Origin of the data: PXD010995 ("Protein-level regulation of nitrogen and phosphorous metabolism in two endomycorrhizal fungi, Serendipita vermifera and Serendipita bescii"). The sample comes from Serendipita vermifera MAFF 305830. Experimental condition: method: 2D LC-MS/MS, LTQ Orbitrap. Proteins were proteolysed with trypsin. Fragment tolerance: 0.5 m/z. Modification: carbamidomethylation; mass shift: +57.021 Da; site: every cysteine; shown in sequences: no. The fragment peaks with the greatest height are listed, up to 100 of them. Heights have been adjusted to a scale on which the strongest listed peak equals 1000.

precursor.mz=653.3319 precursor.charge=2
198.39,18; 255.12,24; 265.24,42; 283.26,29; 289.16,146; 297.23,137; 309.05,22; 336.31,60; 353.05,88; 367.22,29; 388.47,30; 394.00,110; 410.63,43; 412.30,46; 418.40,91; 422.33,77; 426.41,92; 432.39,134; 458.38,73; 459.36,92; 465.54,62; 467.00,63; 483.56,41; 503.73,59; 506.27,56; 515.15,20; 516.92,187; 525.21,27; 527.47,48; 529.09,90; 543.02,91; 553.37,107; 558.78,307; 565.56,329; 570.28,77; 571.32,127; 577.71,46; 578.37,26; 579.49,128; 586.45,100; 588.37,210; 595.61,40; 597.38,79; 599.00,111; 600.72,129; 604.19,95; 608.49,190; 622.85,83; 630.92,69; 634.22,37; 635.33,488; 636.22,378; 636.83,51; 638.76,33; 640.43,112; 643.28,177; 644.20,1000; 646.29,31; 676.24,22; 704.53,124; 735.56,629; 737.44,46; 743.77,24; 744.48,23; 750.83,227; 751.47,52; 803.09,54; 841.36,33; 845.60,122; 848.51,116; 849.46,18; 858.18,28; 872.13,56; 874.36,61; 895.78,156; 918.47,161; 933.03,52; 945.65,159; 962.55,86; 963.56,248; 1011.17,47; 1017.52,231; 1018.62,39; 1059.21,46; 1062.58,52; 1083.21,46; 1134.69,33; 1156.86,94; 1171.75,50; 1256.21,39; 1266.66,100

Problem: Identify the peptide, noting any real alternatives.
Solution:
#1 GGEVDIFEAVNR: confident

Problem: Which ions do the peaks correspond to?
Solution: y2 at 289.16, b5 at 458.38, y4 at 459.36, b6-H2O at 553.37, y5-H2O at 570.28, b6 at 571.32, y5 at 588.37, precursor-H2O²⁺ at 644.20, y6 at 735.56, y7 at 848.51, y7+i at 849.46, b9 at 918.47, y8 at 963.56, b10 at 1017.52, b10+i at 1018.62, y9 at 1062.58